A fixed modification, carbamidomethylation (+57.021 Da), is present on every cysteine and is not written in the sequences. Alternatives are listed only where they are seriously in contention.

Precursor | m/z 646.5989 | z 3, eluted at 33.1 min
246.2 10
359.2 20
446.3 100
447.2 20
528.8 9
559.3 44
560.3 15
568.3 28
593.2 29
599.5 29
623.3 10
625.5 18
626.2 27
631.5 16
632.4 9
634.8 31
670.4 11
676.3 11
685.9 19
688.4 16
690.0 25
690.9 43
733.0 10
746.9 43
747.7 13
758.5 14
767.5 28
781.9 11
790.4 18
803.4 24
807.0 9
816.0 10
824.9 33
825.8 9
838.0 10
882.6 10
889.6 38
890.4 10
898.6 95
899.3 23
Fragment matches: y2 = 246.2 | y3 = 359.2 | y4 = 446.3 | y5 = 559.3 | y6 = 688.4 | y7 = 803.4 | y13++ = 685.9 | y14++ = 767.5 | y15++ = 824.9 | y16++ = 898.6 | b14++ = 746.9 | b15++ = 790.4 | b17++ = 882.6 | y10-H2O++ = 528.8 | b16-H2O++ = 838.0 | b11++ or b5 = 568.3 | y4 iso1 = 447.2 | y5 iso1 = 560.3
Best candidate: AAFDYADGAAEDELSIAR, carrying an iron(III) ion in place of three protons (+52.911 Da) at an undetermined site - probable, 90%
Protein: Putative L-lactate dehydrogenase (lldD2, A0A5R1ZC78)
Location: 51-68
Measured neutral mass: 1936.775 Da

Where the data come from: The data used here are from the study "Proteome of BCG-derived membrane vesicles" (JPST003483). Biological source: Mycobacterium tuberculosis variant bovis BCG. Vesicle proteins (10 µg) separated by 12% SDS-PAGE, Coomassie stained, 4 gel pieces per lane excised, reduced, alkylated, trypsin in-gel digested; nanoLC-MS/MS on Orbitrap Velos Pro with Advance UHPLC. Recorded for this sample: strain: BCG; material: membrane vesicles; extract: SDS-PAGE in-gel tryptic digest. Protein digestion was performed with trypsin. Spectra were acquired on LTQ Orbitrap Velos Pro. MS2 resolution: low (0.5 m/z tolerance).